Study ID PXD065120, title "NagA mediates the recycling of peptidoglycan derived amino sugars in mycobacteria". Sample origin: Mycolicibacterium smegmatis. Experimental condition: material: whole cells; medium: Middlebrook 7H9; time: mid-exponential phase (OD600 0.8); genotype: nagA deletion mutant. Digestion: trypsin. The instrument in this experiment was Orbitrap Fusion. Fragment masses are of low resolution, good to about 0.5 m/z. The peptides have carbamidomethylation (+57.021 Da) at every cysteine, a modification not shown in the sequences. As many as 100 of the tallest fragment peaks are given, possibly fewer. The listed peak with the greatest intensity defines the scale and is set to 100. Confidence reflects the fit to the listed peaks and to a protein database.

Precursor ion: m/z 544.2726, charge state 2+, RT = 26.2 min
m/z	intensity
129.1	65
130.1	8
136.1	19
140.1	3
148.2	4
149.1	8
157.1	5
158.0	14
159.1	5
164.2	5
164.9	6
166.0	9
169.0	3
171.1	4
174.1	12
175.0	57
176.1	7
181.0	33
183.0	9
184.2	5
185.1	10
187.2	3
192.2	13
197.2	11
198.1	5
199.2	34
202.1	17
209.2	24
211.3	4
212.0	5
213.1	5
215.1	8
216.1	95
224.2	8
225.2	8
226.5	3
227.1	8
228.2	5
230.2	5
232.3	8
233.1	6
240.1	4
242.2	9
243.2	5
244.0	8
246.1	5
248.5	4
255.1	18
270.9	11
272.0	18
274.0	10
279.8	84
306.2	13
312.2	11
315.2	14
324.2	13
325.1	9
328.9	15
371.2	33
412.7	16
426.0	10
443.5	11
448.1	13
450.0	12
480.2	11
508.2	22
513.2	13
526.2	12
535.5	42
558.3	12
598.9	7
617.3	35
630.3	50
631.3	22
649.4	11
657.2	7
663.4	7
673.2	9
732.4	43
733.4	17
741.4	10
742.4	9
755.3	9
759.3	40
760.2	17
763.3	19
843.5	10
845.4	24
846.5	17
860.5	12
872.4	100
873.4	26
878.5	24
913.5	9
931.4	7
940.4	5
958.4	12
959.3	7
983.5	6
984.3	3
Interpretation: SQLESGDVPR (confidence 0.99)
Modified residues: none; Chemical formula: C44H74N14O18; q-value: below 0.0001; Residues the ladder does not order: S1-Q2, S5-D7, V8-P9
Annotation:
157.1  y1-H2O
175.0  y1
216.1  b2
255.1  y2-NH3
272.0  y2 or y5²⁺
312.2  b3-NH3
371.2  y3
526.2  y5-NH3
535.5  precursor-H2O²⁺
630.3  y6
631.3  y6+i
759.3  y7
760.2  y7+i
872.4  y8
873.4  y8+i
913.5  b9
983.5  y9-NH3